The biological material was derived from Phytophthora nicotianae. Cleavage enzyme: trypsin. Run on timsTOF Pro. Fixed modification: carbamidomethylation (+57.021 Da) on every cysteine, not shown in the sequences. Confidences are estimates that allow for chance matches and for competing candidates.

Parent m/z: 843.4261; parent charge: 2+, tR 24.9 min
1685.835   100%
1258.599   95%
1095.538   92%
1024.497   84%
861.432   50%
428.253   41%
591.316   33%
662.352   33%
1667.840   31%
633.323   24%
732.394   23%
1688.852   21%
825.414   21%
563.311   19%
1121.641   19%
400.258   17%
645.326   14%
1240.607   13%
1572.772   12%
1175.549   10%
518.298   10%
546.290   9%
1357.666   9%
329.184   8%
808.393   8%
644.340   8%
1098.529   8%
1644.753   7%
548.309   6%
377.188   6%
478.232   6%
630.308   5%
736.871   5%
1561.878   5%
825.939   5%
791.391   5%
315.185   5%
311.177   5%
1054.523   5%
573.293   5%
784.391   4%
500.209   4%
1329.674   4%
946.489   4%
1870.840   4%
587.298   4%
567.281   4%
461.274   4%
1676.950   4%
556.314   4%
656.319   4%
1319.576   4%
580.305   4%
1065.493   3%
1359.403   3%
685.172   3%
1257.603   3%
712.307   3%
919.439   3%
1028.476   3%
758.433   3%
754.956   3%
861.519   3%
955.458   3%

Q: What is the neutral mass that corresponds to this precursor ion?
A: Neutral mass = 2 × (m/z − 1.00728) = 1684.838 Da.

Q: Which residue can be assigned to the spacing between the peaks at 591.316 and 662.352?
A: Peak-to-peak difference 71.036; matches alanine (A), residue mass 71.037.

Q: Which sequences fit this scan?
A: LTNVYAYEVDGNTVK - high

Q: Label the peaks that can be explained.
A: 461.274 y4, 518.298 y5, 633.323 y6, 732.394 y7, 861.432 y8, 1024.497 y9, 1095.538 y10, 1258.599 y11, 1357.666 y12, 1572.772 y14, 329.184 b3, 428.253 b4, 591.316 b5, 662.352 b6, 825.414 b7, 311.177 b3-H2O, 644.340 b6-H2O, 645.326 b6-NH3, 808.393 b7-NH3, 400.258 a4, 1685.835 prec, 478.232 internal TNVY

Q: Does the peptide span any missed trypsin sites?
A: It has none.